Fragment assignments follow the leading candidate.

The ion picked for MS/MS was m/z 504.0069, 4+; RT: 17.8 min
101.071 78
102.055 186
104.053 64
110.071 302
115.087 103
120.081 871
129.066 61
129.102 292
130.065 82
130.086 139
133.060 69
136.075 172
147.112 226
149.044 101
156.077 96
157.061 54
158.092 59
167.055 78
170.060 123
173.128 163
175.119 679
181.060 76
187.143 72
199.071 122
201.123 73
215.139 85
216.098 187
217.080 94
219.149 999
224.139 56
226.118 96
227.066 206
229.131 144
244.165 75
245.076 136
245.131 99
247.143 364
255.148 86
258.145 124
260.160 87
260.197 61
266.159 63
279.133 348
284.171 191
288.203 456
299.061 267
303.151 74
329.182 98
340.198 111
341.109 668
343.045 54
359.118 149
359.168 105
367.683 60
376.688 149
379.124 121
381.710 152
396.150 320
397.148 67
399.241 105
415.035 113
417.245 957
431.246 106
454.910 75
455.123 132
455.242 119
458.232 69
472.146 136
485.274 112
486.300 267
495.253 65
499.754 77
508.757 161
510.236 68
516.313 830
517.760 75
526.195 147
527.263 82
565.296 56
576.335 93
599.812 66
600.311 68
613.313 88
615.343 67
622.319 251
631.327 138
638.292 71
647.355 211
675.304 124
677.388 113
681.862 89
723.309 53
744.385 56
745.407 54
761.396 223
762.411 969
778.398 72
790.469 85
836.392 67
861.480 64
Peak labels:
mz,ion
147.112,y(1)+
284.171,y(2)+
527.263,y(4)+
376.688,y(6)++
517.760,b(8)++
631.327,b(10)++
129.102,y(1)-H2O+
130.086,y(1)-NH3+
266.159,y(2)-H2O+
510.236,y(4)-NH3+
638.292,y(5)-NH3+
367.683,y(6)-H2O++
778.398,b(6)-H2O+
458.232,b(7)-H2O++
508.757,b(8)-H2O++
565.296,b(9)-H2O++
622.319,b(10)-H2O++
102.055,a(1)+
499.754,prec-NH3++++
101.071,immonium Q
110.071,immonium H
Match: EWNRPLHTLNPQQDHK
Certainty: 90%
Modified residues: none
Precursor error: +0.4 ppm
Intensity explained: 16%
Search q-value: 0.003
Observed mass: 2011.998 Da
Another precursor seems to contribute: EDNMVEIR (2+, m/z 503.24): y(1)+ 175.119, b(2)+ 245.076, y(2)+ 288.203, b(3)+ 359.118, y(3)+ 417.245, y(4)+ 516.313, y(5)+ 647.355, y(6)+ 761.396

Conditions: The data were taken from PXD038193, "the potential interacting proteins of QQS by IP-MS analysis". Organism: Arabidopsis thaliana. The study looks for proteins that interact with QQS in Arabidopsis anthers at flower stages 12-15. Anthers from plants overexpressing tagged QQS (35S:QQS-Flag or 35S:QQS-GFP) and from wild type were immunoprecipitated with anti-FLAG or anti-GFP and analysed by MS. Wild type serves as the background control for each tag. Sample details: material: anthers; time: flower stage 12-15; genotype: QQS overexpression (35S:QQS-Flag); extract: anti-FLAG immunoprecipitation. Digestion enzyme: trypsin. Run on LTQ, fragmented with HCD.